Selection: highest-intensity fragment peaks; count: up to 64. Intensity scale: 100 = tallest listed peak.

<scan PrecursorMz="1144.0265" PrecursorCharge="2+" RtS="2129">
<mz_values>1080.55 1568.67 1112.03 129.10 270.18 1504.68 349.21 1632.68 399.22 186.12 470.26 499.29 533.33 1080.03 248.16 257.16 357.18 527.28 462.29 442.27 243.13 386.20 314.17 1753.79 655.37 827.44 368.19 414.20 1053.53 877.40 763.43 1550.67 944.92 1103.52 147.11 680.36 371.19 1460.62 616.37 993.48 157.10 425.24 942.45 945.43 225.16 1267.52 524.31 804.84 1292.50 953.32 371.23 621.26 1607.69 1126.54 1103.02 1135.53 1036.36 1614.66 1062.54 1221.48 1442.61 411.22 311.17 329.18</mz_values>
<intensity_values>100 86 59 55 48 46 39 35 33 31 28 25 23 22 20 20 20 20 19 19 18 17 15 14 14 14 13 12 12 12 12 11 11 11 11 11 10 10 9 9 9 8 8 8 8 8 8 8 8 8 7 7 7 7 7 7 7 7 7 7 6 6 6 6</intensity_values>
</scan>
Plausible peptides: {"GVIEAGKPEM(+15.99)SDDDFM(+15.99)ALTTK": "99%"}
Molecular formula: C96H155N23O37S2
Error: -0.5 ppm
Cleavages seen: 14 of 20
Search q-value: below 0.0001
Order taken from the database: G1-V2, P8-D13
Fragment ions: 1568.67 = y(14)-64, 1112.03 = precursor-64(2+), 129.10 = a(2), 270.18 = b(3), 349.21 = y(3), 1632.68 = y(14), 399.22 = b(4), 470.26 = b(5), 499.29 = a(6), 533.33 = y(5), 248.16 = y(2), 257.16 = AGK internal, 527.28 = b(6), 462.29 = y(4), 442.27 = a(5), 386.20 = EAGK internal, 314.17 = IEA internal, 1753.79 = y(16)-64, 655.37 = b(7), 827.44 = y(7), 763.43 = y(7)-64, 944.92 = y(17)(2+), 147.11 = y(1), 680.36 = y(6), 371.19 = IEAG internal, 1460.62 = b(14), 616.37 = y(6)-64, 157.10 = b(2), 942.45 = y(8), 371.23 = a(4), 1607.69 = b(15), 1614.66 = y(14)-18, 1442.61 = b(14)-18

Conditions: The sample was prepared from Prevotella intermedia ATCC 25611 = DSM 20706. Conditions of this sample: strain: ATCC 25611. Peptides were produced with trypsin as the protease. Note that the instrument was Orbitrap Fusion Lumos.